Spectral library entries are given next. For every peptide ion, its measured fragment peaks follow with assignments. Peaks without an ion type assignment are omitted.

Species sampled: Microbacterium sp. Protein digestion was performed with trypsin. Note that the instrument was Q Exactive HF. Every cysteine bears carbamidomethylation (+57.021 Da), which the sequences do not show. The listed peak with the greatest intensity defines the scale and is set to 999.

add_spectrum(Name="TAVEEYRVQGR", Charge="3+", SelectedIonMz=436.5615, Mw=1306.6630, productMz=[101.071, 102.055, 112.088, 129.113, 136.076, 143.117, 145.097, 155.081, 158.092, 171.113, 173.092, 175.119, 201.123, 229.119, 232.140, 254.149, 272.162, 358.161, 360.199, 389.719, 454.240, 459.267, 509.754, 510.258, 518.763, 559.780, 568.296, 598.345, 603.815, 761.407, 890.447, 1019.497], i=[188, 24, 53, 15, 25, 122, 999, 82, 54, 50, 502, 164, 99, 80, 22, 18, 16, 18, 62, 213, 160, 93, 22, 26, 350, 22, 738, 24, 276, 44, 69, 71], ann=["imm. Q", "imm. E", "imm. R-NH3", "imm. R", "imm. Y", "internal-AV-CO", "a(2)", "b(2)-H2O", "y(1)-NH3", "internal-AV", "b(2)", "y(1)", "internal-VE-CO", "internal-VE", "y(2)", "b(3)-H2O", "b(3)", "internal-VEE", "y(3)", "y(6)²⁺", "y(7)²⁺", "y(4)", "y(8)-H2O²⁺", "y(8)-H2O²⁺ isotope", "y(8)²⁺", "y(9)-NH3²⁺", "y(9)²⁺", "y(5)-NH3", "y(10)²⁺", "y(6)-NH3", "y(7)-NH3", "y(8)-NH3"])
Match probability: 0.99

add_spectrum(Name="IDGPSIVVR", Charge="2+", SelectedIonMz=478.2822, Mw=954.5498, productMz=[70.066, 72.081, 86.097, 127.087, 155.081, 175.118, 201.123, 224.103, 229.118, 242.113, 274.187, 286.141, 335.716, 373.255, 486.341, 573.370, 670.427, 727.445, 824.464, 842.471], i=[79, 14, 999, 95, 57, 100, 211, 16, 185, 13, 56, 24, 63, 181, 90, 251, 103, 582, 104, 339], ann=["imm. P", "imm. V", "imm. L/I", "internal-GP-CO", "internal-GP", "y(1)", "a(2)", "internal-GPS-H2O", "b(2)", "internal-GPS", "y(2)", "b(3)", "y(6)²⁺", "y(3)", "y(4)", "y(5)", "y(6)", "y(7)", "y(8)-H2O", "y(8)"])
Match probability: 0.99

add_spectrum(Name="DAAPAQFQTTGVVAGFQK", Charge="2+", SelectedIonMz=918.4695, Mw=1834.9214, productMz=[141.102, 159.076, 169.097, 187.072, 240.134, 257.159, 258.107, 258.144, 297.155, 444.222, 479.261, 550.301, 649.366, 805.459, 906.502, 1007.553, 1008.559, 1118.581, 1135.623, 1282.680], i=[153, 158, 478, 595, 173, 120, 160, 132, 999, 125, 383, 483, 337, 140, 334, 437, 499, 141, 175, 379], ann=["internal-AP-CO", "a(2)", "internal-AP", "b(2)", "internal-AAP", "y(2)-H2O", "b(3)", "y(2)-NH3", "internal-PAQ", "internal-PAQF", "y(4)", "y(5)", "y(6)", "y(8)", "y(9)", "y(10)", "y(10) isotope", "y(11)-NH3", "y(11)", "y(12)"])
Match probability: 0.99